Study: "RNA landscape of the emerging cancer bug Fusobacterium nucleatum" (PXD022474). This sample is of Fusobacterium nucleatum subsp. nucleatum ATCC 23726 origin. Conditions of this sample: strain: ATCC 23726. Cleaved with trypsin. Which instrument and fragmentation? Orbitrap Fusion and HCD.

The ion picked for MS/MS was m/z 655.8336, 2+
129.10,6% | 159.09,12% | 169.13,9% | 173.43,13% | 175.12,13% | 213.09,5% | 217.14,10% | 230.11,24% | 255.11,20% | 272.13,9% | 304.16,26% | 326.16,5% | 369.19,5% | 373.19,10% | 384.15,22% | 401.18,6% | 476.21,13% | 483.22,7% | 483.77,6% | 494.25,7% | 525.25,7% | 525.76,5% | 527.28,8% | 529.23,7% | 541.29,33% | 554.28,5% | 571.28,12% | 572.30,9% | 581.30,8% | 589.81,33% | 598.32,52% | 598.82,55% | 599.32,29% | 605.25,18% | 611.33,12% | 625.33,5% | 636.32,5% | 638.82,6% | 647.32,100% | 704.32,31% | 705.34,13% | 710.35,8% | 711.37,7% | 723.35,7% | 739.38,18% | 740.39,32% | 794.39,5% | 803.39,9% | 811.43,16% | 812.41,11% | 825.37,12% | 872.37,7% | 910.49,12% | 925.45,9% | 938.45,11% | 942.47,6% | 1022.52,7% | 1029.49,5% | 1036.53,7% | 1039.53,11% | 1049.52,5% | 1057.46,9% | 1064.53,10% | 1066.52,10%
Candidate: DREVAPAWRPN [99%]
Mods: none
Monoisotopic mass: 1309.6527 Da
Error: -0.1 ppm
Source protein: Major outer membrane protein (HMPREF0397_1003, D5RCR8)
Protein positions: 47-57
Taxon: Fusobacterium nucleatum
Precursor neutral mass: 1309.653 Da
Peak identities: y(2) 230.11 | y(4) 572.30 | y(6) 740.39 | y(7) 811.43 | y(8) 910.49 | y(9) 1039.53 | y(10)^2+ 598.32 | b(2) 272.13 | b(3) 401.18 | b(5) 571.28 | b(7) 739.38 | b(8) 925.45 | b(9)^2+ 541.29 | b(10)^2+ 589.81 | y(2)-NH3 213.09 | y(3)-NH3 369.19 | y(4)-H2O 554.28 | y(6)-NH3 723.35 | y(7)-NH3 794.39 | y(9)-NH3 1022.52 | b(2)-NH3 255.11 | b(3)-NH3 384.15 | b(4)-NH3 483.22 | b(6)-NH3^2+ 326.16 | b(9)-NH3 1064.53 | b(10)-NH3^2+ 581.30 | p-NH3^2+ 647.32 | immonium W 159.09 | y(10)^2+ iso1 598.82